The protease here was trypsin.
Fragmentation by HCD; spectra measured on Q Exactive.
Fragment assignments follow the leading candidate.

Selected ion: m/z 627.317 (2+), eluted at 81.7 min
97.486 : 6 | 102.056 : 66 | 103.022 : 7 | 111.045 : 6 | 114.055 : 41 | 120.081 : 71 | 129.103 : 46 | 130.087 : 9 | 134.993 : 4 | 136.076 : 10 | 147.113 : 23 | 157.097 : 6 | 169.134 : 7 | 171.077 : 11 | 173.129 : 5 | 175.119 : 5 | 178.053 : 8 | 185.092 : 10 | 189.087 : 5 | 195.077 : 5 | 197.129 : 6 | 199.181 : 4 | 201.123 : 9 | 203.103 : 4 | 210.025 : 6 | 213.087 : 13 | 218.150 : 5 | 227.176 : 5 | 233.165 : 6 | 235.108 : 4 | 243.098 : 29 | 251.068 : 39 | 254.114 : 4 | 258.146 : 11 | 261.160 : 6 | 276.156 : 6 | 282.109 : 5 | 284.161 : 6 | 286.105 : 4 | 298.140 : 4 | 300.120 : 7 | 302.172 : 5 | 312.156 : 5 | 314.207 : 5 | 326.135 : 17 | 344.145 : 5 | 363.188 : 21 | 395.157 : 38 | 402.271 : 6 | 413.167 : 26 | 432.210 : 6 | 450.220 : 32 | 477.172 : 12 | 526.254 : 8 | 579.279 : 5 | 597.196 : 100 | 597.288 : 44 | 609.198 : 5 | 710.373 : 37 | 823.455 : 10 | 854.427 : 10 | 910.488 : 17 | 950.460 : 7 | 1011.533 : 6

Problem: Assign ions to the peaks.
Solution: Imm-E (102.06); b(1) (114.06); Imm-F (120.08); y(1)-H2O (129.10); y(1)-NH3 (130.09); y(1) (147.11); internal TS-H2O (171.08); internal SL-CO (173.13); internal TS (189.09); internal LI-CO (199.18); internal SL (201.12); internal LI (227.18); internal IF-CO (233.17); internal FS (235.11); b(2) (243.10); y(2)-H2O (258.15); internal IF (261.16); y(2) (276.16); internal TSL-H2O (284.16); internal TSL (302.17); internal SLI (314.21); b(3)-H2O (326.14); b(3) (344.15); y(3) (363.19); b(4)-H2O (413.17); y(4)-H2O (432.21); y(4) (450.22); b(5)-H2O (526.25); y(5)-H2O (579.28); y(5) (597.29); y(6) (710.37); y(7) (823.46); y(8) (910.49); y(9) (1011.53)

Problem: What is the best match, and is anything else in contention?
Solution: [Acetyl]-AETSLIFSSEK
Certainty: 0.99

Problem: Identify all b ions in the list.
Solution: b1, b2 and b3.

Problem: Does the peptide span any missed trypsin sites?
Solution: None present.